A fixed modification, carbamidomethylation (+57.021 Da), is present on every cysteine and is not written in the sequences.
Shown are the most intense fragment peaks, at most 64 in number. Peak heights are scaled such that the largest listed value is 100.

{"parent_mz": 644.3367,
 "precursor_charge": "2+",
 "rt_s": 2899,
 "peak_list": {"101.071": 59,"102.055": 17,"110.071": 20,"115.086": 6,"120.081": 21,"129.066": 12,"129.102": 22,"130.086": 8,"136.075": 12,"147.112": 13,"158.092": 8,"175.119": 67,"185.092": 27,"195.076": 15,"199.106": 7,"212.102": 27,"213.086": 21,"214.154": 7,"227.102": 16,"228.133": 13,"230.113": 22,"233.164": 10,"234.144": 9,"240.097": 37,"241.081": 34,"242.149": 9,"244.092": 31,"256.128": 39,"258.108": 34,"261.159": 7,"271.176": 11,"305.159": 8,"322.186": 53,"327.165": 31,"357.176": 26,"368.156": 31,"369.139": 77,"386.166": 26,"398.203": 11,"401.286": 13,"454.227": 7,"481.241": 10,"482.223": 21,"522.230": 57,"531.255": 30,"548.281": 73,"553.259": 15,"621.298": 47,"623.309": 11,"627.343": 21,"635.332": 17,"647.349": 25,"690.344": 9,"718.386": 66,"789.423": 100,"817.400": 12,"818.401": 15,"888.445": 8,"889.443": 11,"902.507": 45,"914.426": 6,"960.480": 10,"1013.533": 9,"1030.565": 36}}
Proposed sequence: QEQLAAVPEFR (99%)
Formula: C57H90N16O18
Precursor error: -2.4 ppm
Intensity explained: 63%
Backbone bonds with an ion: 8 of 10
Protein match: Coatomer subunit gamma-1 (COPG1, Q9Y678)
Identified fragments:
a(1): 101.071
E immonium: 102.055
F immonium: 120.081
y(1)-17: 158.092
y(1): 175.119
int(PE-28): 199.106
int(QL-28): 214.154
int(PE): 227.102
a(2): 230.113
b(2)-18: 240.097
b(2)-17: 241.081
int(QL): 242.149
b(2): 258.108
y(2)-17: 305.159
y(2): 322.186
b(3)-18: 368.156
b(3)-17: 369.139
b(3): 386.166
b(4)-18: 481.241
b(4)-17: 482.223
y(4)-17: 531.255
y(4): 548.281
b(5)-17: 553.259
b(6)-18: 623.309
p-18^2+: 635.332
y(5): 647.349
y(6): 718.386
y(7): 789.423
y(8): 902.507
y(9)-17: 1013.533
y(9): 1030.565

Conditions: The sample was taken from Homo sapiens. Sample conditions: clinical group: rheumatoid arthritis; material: CD14+ monocytes; treatment: tocilizumab; time: 4 months; method: LC-MS/MS Q Exactive. These are HCD spectra.